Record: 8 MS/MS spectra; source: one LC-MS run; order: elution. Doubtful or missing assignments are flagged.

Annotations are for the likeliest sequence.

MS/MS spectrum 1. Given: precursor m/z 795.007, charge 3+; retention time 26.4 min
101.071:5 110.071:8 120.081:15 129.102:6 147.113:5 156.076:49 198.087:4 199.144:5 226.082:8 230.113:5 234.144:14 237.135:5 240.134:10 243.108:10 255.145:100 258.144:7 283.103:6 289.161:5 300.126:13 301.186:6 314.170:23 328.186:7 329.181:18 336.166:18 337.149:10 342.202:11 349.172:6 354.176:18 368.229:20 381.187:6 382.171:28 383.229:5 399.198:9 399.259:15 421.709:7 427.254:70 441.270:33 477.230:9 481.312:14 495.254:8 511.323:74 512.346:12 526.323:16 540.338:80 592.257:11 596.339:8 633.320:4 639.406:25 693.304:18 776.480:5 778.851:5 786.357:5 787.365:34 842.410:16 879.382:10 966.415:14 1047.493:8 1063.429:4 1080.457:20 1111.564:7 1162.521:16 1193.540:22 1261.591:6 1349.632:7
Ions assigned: 842.41 (y(7)); 120.08 (imm(F)); 421.71 (y(7)++); 289.16 (y(2)); 778.85 (y(15)-H2O++); 101.07 (imm(Q))
Potential peptides:
1. YGQDAC(cam)NVGDEGGFAPNVQDNR 45%
2. another sequence or form 55%
Measured neutral mass: 2381.999 Da

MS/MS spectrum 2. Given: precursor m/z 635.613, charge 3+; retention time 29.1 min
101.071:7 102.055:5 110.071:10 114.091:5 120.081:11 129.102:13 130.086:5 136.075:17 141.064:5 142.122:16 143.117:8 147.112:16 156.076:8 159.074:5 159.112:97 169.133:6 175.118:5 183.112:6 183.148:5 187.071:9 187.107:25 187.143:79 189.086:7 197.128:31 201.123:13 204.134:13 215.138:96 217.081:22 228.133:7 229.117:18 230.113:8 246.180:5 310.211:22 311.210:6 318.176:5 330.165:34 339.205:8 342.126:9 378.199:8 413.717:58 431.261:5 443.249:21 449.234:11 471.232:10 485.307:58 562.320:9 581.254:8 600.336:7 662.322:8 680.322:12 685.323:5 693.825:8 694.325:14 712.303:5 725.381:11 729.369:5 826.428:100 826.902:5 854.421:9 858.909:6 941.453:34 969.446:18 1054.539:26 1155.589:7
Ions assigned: 136.08 (imm(Y)); 147.11 (y(1)); 129.10 (y(1)-H2O); 120.08 (imm(F)); 101.07 (imm(Q)); 712.30 (y(6)); 130.09 (y(1)-NH3); 102.06 (imm(E))
Potential peptides:
1. C(cam)SQGIQVQEYSGNFC(cam)K 60%
2. another sequence or form 40%
Measured neutral mass: 1903.817 Da
Probable second peptide in the scan: ITLDPEDPAAVK, charge 2, m/z 634.84; its peaks: 215.14 (b(2)); 246.18 (y(2)); 443.25 (b(4)); 485.31 (y(5)); 600.34 (y(6)); 826.43 (y(8)); 941.45 (y(9)); 1054.54 (y(10)); 1155.59 (y(11))

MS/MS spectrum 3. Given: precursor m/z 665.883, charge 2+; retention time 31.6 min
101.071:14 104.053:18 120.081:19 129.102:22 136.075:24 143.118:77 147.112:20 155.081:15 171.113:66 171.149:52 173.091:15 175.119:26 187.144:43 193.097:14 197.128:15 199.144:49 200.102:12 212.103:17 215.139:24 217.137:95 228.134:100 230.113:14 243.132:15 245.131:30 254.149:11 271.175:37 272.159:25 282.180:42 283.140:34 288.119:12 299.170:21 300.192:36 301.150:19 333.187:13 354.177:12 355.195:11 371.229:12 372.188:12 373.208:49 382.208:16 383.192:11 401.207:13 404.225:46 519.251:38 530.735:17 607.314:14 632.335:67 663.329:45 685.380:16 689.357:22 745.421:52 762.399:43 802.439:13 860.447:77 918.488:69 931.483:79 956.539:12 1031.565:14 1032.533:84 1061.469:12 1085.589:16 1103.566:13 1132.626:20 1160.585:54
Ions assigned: 918.49 (y(10)); 171.15 (a(2)); 199.14 (b(2)); 663.33 (y(7)); 762.40 (y(8)); 282.18 (b(3)-H2O); 300.19 (b(3)); 129.10 (y(1)-H2O); 147.11 (y(1)); 1132.63 (y(12)); 1031.57 (y(11))
Potential peptides:
1. VVTIGVVGGSDLSK 90%
PTMs: none
Share of listed intensity explained: 21%
Measured neutral mass: 1329.751 Da
Probable second peptide in the scan: VAGATADILDAASR, charge 2, m/z 665.85; its peaks: 171.11 (b(2)); 175.12 (y(1)); 228.13 (b(3)); 299.17 (b(4)); 333.19 (y(3)); 404.23 (y(4)); 519.25 (y(5)); 632.34 (y(6)); 745.42 (y(7)); 860.45 (y(8)); 931.48 (y(9)); 1032.53 (y(10)); 1103.57 (y(11)); 1160.59 (y(12))

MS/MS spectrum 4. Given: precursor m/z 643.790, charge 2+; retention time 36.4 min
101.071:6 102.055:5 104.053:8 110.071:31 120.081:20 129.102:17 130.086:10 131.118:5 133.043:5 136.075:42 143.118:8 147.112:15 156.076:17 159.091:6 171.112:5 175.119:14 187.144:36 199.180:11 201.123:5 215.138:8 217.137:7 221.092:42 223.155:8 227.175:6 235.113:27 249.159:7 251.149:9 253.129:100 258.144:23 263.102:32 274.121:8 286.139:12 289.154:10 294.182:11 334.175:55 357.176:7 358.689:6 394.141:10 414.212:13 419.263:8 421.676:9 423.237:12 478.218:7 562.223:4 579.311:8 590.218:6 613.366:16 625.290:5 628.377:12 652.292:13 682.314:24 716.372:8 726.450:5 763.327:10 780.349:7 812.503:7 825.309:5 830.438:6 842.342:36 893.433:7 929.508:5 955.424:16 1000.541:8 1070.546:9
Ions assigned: 263.10 (b(2)); 258.14 (y(2)-H2O); 120.08 (imm(F)); 129.10 (y(1)-H2O); 147.11 (y(1)); 652.29 (y(6)); 763.33 (y(7)-NH3); 394.14 (b(3)); 130.09 (y(1)-NH3); 104.05 (imm(M)); 893.43 (y(8)); 780.35 (y(7)); 101.07 (imm(Q)); 102.06 (imm(E))
Potential peptides:
1. DFMIQGGDFEK 99%
PTMs: none
Share of listed intensity explained: 20%
Organism: Arabidopsis thaliana
Measured neutral mass: 1285.565 Da

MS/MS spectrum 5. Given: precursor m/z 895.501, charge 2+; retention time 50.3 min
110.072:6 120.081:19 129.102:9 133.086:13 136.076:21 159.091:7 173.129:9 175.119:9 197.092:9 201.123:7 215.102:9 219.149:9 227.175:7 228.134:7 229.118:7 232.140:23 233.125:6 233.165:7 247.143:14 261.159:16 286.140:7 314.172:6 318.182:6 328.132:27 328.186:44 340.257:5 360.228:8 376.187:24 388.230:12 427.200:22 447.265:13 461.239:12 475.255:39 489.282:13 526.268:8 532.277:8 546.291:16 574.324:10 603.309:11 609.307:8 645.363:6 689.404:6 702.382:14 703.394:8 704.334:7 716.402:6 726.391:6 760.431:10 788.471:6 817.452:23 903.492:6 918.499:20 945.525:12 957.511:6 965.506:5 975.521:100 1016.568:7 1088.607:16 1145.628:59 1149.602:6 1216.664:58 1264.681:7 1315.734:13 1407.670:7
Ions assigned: 975.52 (y(11)); 1145.63 (y(13)); 1216.66 (y(14)); 328.19 (b(3)); 475.26 (b(4)); 376.19 (internal DIF); 817.45 (y(9)); 232.14 (y(2)); 918.50 (y(10)); 120.08 (imm(F)); 261.16 (internal IF); 1088.61 (y(12)); 247.14 (internal FV); 702.38 (b(7)); 489.28 (y(5)); 1315.73 (y(15)); 388.23 (y(4)); 760.43 (y(8)); 574.32 (b(5)); 215.10 (b(2)); 197.09 (b(2)-H2O); 175.12 (y(1)); 219.15 (internal FV-CO); 360.23 (internal IFV); 229.12 (internal DI); 228.13 (internal VAG); 201.12 (internal DI-CO); 233.17 (internal IF-CO); 957.51 (y(11)-H2O); 318.18 (internal FVA); 645.36 (b(6))
Potential peptides:
1. VDIFVAGIGTGGTITGVGR 90%
PTMs: none
Share of listed intensity explained: 67%
Measured neutral mass: 1788.987 Da

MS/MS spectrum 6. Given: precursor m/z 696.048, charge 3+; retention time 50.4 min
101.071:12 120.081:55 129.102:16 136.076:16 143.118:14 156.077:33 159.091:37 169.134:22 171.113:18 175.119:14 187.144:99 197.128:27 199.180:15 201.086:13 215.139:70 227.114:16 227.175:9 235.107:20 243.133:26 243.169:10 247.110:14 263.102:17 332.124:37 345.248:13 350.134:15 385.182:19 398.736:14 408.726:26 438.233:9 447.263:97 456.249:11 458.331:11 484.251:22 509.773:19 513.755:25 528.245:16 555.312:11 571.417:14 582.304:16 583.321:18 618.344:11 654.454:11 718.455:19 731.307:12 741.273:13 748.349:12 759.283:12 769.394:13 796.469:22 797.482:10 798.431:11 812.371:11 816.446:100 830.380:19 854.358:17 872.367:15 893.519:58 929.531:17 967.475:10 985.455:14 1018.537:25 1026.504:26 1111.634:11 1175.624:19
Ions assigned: 816.45 (y(8)); 187.14 (a(2)); 215.14 (b(2)); 197.13 (b(2)-H2O); 408.73 (y(8)++); 1026.50 (b(12)-H2O); 830.38 (b(10)); 929.53 (y(9)); 129.10 (y(1)-H2O); 731.31 (b(9)); 618.34 (y(6)); 812.37 (b(10)-H2O); 798.43 (y(8)-H2O); 555.31 (internal PTGTVV)
Potential peptides:
1. LTGAGGGGC(cam)VLTLLPTGTVVDK 90%
PTMs: carbamidomethylation on C9
Share of listed intensity explained: 31%
Measured neutral mass: 2085.122 Da

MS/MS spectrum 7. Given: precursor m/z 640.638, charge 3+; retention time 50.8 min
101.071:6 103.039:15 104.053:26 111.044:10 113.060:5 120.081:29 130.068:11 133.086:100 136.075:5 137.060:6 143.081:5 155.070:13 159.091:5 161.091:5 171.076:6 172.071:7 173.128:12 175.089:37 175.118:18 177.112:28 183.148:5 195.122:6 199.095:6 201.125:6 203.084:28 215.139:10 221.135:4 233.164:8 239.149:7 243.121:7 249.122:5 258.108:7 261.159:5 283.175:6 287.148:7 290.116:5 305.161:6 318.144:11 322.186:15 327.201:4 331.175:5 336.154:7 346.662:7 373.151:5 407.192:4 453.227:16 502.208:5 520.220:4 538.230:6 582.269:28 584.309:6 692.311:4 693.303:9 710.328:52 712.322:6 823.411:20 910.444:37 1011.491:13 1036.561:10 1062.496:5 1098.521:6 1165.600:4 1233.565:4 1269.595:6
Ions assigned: 710.33 (y(5)); 910.44 (y(7)); 175.09 (a(2)); 120.08 (imm(F)); 203.08 (b(2)); 582.27 (y(4)); 104.05 (imm(M)); 823.41 (y(6)); 175.12 (y(1)); 453.23 (y(3)); 322.19 (y(2)); 1011.49 (y(8)); 173.13 (internal SI-CO); 318.14 (internal STF-H2O); 693.30 (y(5)-NH3); 233.16 (internal FI-CO); 258.11 (internal QE); 336.15 (internal STF); 346.66 (y(5)-H2O++); 172.07 (internal GN); 1098.52 (y(9)); 1269.60 (y(11)); 201.13 (internal SI); 101.07 (imm(Q)); 305.16 (y(2)-NH3); 538.23 (b(5)); 290.12 (b(3)); 249.12 (internal TF); 373.15 (b(4)-H2O); 261.16 (internal FI); 407.19 (internal ASTF); 520.22 (b(5)-H2O); 692.31 (y(5)-H2O)
Potential peptides:
1. MASTFIGNSTSIQEMFR 99%
PTMs: none
Share of listed intensity explained: 59%
Measured neutral mass: 1918.892 Da

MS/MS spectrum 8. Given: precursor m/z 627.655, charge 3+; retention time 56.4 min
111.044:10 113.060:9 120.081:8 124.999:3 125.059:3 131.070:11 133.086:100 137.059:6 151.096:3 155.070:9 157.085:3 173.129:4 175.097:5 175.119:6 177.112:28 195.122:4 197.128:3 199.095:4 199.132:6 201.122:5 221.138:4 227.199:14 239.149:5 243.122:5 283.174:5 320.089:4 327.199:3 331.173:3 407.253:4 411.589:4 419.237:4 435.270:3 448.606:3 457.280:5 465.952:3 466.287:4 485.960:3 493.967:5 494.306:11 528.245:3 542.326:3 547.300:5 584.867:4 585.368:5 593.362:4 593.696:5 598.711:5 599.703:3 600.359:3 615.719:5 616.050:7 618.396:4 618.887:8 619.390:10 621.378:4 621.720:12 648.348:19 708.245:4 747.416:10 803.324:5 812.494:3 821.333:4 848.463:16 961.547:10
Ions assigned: 648.35 (y(5)); 848.46 (y(7)); 747.42 (y(6)); 961.55 (y(8)); 175.12 (y(1)); 547.30 (y(4)); 803.32 (b(8)-H2O); 821.33 (b(8)); 708.25 (b(7)); 419.24 (y(3)); 320.09 (b(3))
Potential peptides:
1. DGM(ox)TATDLVLTVTQMLR 99%
PTMs: oxidation on M3
Share of listed intensity explained: 18%
Organism: Arabidopsis thaliana
Measured neutral mass: 1879.943 Da

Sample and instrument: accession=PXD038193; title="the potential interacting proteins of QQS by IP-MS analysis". Organism(s): Arabidopsis thaliana. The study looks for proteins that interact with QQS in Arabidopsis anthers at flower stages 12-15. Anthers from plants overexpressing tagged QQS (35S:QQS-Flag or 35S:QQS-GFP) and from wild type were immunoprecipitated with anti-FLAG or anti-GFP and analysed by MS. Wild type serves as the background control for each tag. Conditions of this sample: material: anthers; time: flower stage 12-15; genotype: wild type; extract: anti-FLAG immunoprecipitation. Protease: trypsin. The instrument in this experiment was LTQ; ions were fragmented by HCD.